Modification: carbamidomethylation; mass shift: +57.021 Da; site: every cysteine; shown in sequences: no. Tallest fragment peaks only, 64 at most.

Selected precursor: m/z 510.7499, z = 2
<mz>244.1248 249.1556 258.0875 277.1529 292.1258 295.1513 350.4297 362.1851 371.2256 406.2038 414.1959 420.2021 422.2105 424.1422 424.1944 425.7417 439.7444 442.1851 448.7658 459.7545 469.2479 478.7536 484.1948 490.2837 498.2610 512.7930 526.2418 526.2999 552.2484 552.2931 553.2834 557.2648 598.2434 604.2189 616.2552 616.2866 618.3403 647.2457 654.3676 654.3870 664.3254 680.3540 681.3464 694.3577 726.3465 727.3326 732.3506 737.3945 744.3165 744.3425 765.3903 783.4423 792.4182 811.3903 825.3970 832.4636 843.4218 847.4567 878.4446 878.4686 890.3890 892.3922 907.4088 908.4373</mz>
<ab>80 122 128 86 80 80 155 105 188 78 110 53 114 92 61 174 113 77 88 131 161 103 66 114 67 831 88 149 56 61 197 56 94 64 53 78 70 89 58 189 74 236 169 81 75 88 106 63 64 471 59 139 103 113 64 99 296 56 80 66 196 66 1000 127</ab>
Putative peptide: IYQM[Oxidation]HANK, confident
Mods: oxidation on M4; Chemical formula: C44H69N13O13S; Precursor error: -0.6 ppm; Share of listed intensity explained: 28%; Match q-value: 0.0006; Species: Flavobacterium johnsoniae; Measured neutral mass: 1019.485 Da
Peak identities:
y4: 469.2479
y5: 616.2866
y6: 744.3425
y7: 907.4088
b2: 277.1529
b4: 552.2484
y2-NH3: 244.1248
y7-NH3: 890.3890
a2: 249.1556
prec-CH4SO²⁺: 478.7536
int. QM[Oxidation]HA: 484.1948

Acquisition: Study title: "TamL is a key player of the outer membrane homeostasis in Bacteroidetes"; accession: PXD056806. This sample is of Flavobacterium johnsoniae origin. Experimental condition: medium: CYE medium. Digest: trypsin. The mass spectrometer was timsTOF Pro.